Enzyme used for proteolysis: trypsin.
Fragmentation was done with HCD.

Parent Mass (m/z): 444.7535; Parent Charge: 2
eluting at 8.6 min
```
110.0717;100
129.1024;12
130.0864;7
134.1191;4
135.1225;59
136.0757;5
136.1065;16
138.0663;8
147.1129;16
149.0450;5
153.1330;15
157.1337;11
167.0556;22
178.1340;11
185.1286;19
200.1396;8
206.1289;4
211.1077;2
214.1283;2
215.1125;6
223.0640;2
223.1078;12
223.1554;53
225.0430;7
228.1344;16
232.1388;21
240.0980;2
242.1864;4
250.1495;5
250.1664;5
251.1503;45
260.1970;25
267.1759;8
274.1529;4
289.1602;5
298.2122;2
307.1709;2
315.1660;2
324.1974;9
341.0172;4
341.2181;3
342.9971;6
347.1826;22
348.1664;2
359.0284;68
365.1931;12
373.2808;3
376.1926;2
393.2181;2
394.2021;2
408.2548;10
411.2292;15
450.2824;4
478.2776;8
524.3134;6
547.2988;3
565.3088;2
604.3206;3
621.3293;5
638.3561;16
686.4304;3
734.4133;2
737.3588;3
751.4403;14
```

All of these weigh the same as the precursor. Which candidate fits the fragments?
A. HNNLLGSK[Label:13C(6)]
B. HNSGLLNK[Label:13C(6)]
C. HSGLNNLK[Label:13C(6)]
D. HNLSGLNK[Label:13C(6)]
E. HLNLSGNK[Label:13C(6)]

Which one? E, HLNLSGNK[Label:13C(6)]. Matches among the b and y ions: 2 for A, 3 for B, 2 for C, 5 for D and 11 for E.

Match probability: 99%
Marked peaks: Imm-H 110.0717 | y1-18 135.1225 | y1-17 136.1065 | y1 153.1330 | int LN-28 200.1396 | a2 223.1554 | int LN 228.1344 | y2-17 250.1495 | b2 251.1503 | y2 267.1759 | b5-18^2 274.1529 | y3-17 307.1709 | int NLS 315.1660 | y3 324.1974 | int LNL 341.2181 | b3-18 347.1826 | b3-17 348.1664 | b3 365.1931 | y4-18 393.2181 | y4-17 394.2021 | y4 411.2292 | a4 450.2824 | b4 478.2776 | y5 524.3134 | b5-18 547.2988 | b5 565.3088 | b6-18 604.3206 | y6-17 621.3293 | y6 638.3561 | y7-17 734.4133 | y7 751.4403